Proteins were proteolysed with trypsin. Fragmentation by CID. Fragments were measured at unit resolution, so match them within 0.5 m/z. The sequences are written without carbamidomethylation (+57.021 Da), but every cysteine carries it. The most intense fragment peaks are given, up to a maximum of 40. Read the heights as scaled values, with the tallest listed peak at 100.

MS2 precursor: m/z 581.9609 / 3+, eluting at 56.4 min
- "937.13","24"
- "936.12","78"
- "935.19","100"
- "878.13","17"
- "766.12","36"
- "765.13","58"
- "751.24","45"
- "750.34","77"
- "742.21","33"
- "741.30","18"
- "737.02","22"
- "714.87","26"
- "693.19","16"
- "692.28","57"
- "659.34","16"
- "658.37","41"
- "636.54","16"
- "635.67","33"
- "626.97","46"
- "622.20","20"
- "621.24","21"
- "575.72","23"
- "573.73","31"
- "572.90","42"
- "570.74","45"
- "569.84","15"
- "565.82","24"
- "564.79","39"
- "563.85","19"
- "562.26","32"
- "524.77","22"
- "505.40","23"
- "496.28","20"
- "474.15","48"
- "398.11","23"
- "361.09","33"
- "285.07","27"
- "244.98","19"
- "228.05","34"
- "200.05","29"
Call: DEAINHLGADSFLVSR
Reliability: 0.90
Modified residues: none; Mass error: +1.2 ppm; Cleavages seen: 7 of 15; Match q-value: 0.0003; Precursor neutral mass: 1742.861 Da; Order not fixed by the main ion series: D1-E2, N5-S11, S15-R16
Explained peaks:
  750.34 y14^2+
  692.28 b13^2+
  474.15 y4
  626.97 b12-H2O^2+
  658.37 y12^2+
  635.67 b12^2+
  361.09 y3
  742.21 b14^2+
  562.26 b11^2+
  714.87 y13^2+
  621.24 y5
  244.98 b2